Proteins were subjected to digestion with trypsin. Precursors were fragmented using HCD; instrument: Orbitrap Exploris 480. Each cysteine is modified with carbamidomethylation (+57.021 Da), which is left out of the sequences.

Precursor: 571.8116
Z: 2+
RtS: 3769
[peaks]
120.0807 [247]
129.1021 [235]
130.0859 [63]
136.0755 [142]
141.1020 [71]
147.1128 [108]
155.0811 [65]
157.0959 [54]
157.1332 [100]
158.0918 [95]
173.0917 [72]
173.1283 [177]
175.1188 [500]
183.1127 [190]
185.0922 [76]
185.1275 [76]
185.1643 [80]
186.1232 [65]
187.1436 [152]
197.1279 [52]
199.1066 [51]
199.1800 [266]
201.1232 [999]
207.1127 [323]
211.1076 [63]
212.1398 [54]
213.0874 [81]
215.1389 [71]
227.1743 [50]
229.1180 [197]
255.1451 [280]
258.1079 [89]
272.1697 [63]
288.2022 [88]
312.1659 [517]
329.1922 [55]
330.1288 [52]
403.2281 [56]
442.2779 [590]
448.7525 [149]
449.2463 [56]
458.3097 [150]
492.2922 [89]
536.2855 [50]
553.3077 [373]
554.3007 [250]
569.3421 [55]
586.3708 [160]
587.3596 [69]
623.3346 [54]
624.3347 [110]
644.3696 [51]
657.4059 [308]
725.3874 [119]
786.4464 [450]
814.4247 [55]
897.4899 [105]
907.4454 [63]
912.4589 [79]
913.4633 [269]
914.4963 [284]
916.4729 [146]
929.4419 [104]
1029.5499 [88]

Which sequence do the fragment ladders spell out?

The precursor's neutral mass is 1141.609 Da, given m/z 571.8116 and charge 2+.

y series, C-terminal end first, starting from the mass of water plus a proton (19.018):
y1 175.1188: +156.1010 = R
y2 288.2022: +113.0834 = L/I
y4 458.3097: +170.1075 = maybe A + V, or G + L/I; order not shown
y5 586.3708: +128.0611 = Q
y6 657.4059: +71.0351 = A
y7 786.4464: +129.0405 = E
y8 914.4963: +128.0499 = Q
Beyond the last y ion, up to the whole peptide (MH+): 228.12 = maybe D + L/I, or E + V; order not shown

What the steps support is [228.12]QEAQ[170.1075]LR; they leave the rest open. L stands for leucine or isoleucine, which have the same mass.

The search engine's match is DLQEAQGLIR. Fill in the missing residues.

Gap 228.12 -> DL (228.111)
Gap 170.1075 -> GL (170.106)
Total: 1141.609 Da calculated, 1141.609 Da from the precursor.

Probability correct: 0.99
Peaks accounted for:
175.1188 y1
288.2022 y2
458.3097 y4
586.3708 y5
657.4059 y6
786.4464 y7
914.4963 y8
229.1180 b2
158.0918 y1-NH3
569.3421 y5-NH3
897.4899 y8-NH3
448.7525 y8-H2O++
449.2463 y8-NH3++
211.1076 b2-H2O
201.1232 a2